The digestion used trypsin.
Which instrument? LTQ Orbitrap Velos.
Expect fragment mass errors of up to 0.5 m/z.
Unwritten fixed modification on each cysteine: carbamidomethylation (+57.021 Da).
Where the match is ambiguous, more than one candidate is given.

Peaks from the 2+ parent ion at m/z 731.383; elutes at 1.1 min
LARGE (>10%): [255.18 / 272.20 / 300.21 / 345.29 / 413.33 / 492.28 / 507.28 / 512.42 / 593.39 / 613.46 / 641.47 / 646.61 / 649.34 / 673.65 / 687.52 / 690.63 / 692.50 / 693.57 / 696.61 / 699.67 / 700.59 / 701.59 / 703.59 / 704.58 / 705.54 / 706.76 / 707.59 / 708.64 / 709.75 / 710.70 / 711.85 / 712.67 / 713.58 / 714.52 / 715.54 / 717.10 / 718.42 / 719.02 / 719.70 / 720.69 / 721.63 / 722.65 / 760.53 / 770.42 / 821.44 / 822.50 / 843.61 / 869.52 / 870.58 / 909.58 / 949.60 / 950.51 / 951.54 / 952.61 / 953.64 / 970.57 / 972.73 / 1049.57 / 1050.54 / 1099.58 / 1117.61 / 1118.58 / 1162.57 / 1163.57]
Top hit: WLIVEEVTM(+15.99)PTK
Probability correct: 99%
Not ruled out: n/a
Modified residues: oxidation on M9 | Elemental formula: C67H108N14O20S | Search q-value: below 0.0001 | Precursor neutral mass: 1460.751 Da | Residues the ladder does not order: W1-L2, P10-K12
Explained peaks: 272.20 (a2+) | 300.21 (b2+) | 345.29 (y3+) | 413.33 (b3+) | 492.28 (y4+) | 512.42 (b4+) | 593.39 (y5+) | 613.46 (a5+) | 641.47 (b5+) | 692.50 (y6+) | 693.57 (y6+ 13C) | 770.42 (b6+) | 821.44 (y7+) | 822.50 (y7+ 13C) | 869.52 (b7+) | 870.58 (b7+ 13C) | 950.51 (y8+) | 951.54 (y8+ 13C) | 970.57 (b8+) | 1049.57 (y9+) | 1050.54 (y9+ 13C) | 1099.58 (b9-H2O+) | 1117.61 (b9+) | 1118.58 (b9+ 13C) | 1162.57 (y10+) | 1163.57 (y10+ 13C)